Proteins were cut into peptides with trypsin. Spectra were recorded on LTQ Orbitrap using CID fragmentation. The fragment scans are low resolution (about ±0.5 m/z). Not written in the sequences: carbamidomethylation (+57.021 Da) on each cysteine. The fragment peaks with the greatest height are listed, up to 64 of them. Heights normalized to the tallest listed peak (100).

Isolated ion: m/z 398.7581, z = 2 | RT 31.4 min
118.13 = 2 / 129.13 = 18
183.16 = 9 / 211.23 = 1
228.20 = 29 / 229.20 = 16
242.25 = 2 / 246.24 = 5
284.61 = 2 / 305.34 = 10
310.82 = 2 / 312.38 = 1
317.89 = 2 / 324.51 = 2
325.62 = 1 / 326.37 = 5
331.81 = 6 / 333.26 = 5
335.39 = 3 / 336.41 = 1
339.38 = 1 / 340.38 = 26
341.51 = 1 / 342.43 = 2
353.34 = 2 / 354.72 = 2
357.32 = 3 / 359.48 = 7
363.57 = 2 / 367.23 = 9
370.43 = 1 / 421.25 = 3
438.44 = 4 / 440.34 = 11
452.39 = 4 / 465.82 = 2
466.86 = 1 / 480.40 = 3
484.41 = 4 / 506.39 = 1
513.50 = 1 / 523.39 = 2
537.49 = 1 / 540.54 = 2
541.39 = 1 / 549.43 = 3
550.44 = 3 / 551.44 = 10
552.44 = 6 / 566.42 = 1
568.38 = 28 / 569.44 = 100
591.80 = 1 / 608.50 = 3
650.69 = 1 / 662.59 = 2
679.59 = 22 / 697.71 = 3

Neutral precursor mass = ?
It comes to 795.502 Da, via (m/z − 1.00728) × 2.

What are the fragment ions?
246.24 = y2 +QV; 569.44 = y5 +PLL; 438.44 = b4; 551.44 = b5 +L; 679.59 = b6 +Q; 228.20 = b2 or y2-H2O

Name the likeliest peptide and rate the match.
#1 VKPLLQV [confident]

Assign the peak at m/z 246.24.
m/z 246.24 is identified as y2, representing the last 2 residues (QV), charge 1+.